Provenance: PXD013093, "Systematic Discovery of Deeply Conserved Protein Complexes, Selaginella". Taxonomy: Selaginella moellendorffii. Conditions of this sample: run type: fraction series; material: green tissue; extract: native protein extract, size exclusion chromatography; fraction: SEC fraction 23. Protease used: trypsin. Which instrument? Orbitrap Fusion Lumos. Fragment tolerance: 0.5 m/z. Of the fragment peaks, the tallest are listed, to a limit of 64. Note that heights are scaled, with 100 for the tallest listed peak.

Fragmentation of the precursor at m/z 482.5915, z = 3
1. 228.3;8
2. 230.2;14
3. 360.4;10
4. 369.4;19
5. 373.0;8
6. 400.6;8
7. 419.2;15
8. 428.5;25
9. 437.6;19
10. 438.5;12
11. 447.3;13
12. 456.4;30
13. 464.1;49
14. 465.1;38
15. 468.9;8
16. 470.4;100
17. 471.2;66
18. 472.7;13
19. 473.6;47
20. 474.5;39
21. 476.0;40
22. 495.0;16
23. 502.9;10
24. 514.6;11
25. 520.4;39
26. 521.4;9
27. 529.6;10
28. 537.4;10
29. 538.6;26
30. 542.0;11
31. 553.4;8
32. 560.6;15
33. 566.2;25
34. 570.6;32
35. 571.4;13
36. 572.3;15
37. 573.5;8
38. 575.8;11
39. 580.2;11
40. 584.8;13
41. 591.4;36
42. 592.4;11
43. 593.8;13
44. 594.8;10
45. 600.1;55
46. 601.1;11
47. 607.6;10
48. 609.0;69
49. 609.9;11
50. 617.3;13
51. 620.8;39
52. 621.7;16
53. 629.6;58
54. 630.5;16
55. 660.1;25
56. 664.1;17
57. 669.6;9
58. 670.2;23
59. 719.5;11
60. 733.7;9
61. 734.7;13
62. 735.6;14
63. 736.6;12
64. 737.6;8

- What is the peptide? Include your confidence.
  TKPLLSSQATEDR
Confidence: 99%
Could also be: none

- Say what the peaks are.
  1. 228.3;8 [n/a]
2. 230.2;14 [b2]
3. 360.4;10 [y6(2+)]
4. 369.4;19 [n/a]
5. 373.0;8 [n/a]
6. 400.6;8 [n/a]
7. 419.2;15 [y3]
8. 428.5;25 [b8(2+)]
9. 437.6;19 [n/a]
10. 438.5;12 [n/a]
11. 447.3;13 [y8(2+)]
12. 456.4;30 [n/a]
13. 464.1;49 [b9(2+)]
14. 465.1;38 [n/a]
15. 468.9;8 [n/a]
16. 470.4;100 [n/a]
17. 471.2;66 [n/a]
18. 472.7;13 [n/a]
19. 473.6;47 [n/a]
20. 474.5;39 [n/a]
21. 476.0;40 [n/a]
22. 495.0;16 [n/a]
23. 502.9;10 [n/a]
24. 514.6;11 [b10(2+)]
25. 520.4;39 [y4]
26. 521.4;9 [y4 iso1]
27. 529.6;10 [n/a]
28. 537.4;10 [n/a]
29. 538.6;26 [n/a]
30. 542.0;11 [n/a]
31. 553.4;8 [b5]
32. 560.6;15 [y10(2+)]
33. 566.2;25 [n/a]
34. 570.6;32 [n/a]
35. 571.4;13 [n/a]
36. 572.3;15 [n/a]
37. 573.5;8 [n/a]
38. 575.8;11 [n/a]
39. 580.2;11 [n/a]
40. 584.8;13 [n/a]
41. 591.4;36 [y5]
42. 592.4;11 [y5 iso1]
43. 593.8;13 [n/a]
44. 594.8;10 [n/a]
45. 600.1;55 [n/a]
46. 601.1;11 [n/a]
47. 607.6;10 [n/a]
48. 609.0;69 [y11(2+)]
49. 609.9;11 [n/a]
50. 617.3;13 [n/a]
51. 620.8;39 [n/a]
52. 621.7;16 [n/a]
53. 629.6;58 [n/a]
54. 630.5;16 [n/a]
55. 660.1;25 [n/a]
56. 664.1;17 [n/a]
57. 669.6;9 [n/a]
58. 670.2;23 [n/a]
59. 719.5;11 [n/a]
60. 733.7;9 [n/a]
61. 734.7;13 [n/a]
62. 735.6;14 [n/a]
63. 736.6;12 [n/a]
64. 737.6;8 [n/a]

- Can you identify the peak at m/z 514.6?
  The ion observed at m/z 514.6 is b10(2+). It represents the first 10 residues (TKPLLSSQAT), charge 2+.

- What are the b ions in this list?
  b2, b5, b8, b9 and b10.

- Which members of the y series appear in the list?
  y3, y4, y5, y6, y8, y10 and y11.

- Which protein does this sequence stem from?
  Insulin-degrading enzyme-like 1, peroxisomal (SELMODRAFT_447027, D8SW40), residues 710 to 722 (shared; other genes: 1).